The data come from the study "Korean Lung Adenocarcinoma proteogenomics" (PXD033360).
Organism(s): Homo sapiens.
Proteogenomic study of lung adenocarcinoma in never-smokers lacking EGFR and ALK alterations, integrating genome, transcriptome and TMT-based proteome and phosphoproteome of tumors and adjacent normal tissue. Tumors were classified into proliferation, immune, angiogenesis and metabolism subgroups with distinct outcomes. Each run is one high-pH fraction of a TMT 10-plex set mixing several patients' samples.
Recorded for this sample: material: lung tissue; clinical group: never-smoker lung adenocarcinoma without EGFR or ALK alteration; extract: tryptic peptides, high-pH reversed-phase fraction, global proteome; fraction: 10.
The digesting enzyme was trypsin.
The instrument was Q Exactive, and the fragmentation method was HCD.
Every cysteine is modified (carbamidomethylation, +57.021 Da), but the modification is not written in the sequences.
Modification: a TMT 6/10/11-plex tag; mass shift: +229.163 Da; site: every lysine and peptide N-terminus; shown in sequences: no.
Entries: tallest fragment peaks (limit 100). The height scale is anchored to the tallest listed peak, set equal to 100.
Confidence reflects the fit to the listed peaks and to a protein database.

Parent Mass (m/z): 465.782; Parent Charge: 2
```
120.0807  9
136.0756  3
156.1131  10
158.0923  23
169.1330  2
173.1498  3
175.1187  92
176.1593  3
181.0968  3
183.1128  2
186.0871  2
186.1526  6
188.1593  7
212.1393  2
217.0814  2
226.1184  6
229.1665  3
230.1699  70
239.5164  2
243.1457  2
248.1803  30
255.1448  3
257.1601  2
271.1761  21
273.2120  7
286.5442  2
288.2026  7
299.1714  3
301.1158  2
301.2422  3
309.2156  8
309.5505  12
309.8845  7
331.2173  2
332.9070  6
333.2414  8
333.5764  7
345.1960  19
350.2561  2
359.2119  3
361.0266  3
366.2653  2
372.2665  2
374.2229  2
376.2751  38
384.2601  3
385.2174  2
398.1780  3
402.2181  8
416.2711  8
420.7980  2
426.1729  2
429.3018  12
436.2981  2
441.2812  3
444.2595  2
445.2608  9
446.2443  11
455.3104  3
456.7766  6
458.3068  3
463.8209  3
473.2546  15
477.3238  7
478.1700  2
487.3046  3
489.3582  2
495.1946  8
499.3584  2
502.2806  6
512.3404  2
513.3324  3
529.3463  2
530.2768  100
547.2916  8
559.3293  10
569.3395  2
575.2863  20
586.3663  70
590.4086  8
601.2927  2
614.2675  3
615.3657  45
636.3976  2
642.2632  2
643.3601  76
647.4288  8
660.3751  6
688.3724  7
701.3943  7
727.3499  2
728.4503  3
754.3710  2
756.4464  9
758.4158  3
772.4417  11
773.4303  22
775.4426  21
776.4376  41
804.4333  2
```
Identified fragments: 175.1187 y1; 288.2026 y2; 458.3068 y4; 529.3463 y5; 586.3663 y6; 345.1960 b1; 402.2181 b2; 473.2546 b3; 530.2768 b4; 643.3601 b5; 756.4464 b6; 158.0923 y1-NH3; 271.1761 y2-NH3; 384.2601 y3-NH3; 441.2812 y4-NH3; 569.3395 y6-NH3; 374.2229 a2; 445.2608 a3; 502.2806 a4; 615.3657 a5; 728.4503 a6; 456.7766 parent-H2O^2; 186.0871 int. GAG; 299.1714 int. GAGL; 230.1699 tag ion
Hits:
* DGAGLLR (almost certain)
Formula: C37[13C]4H72N11[15N]O12; Intensity explained: 55%; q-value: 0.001; Species: Homo sapiens; Residues the ladder does not order: none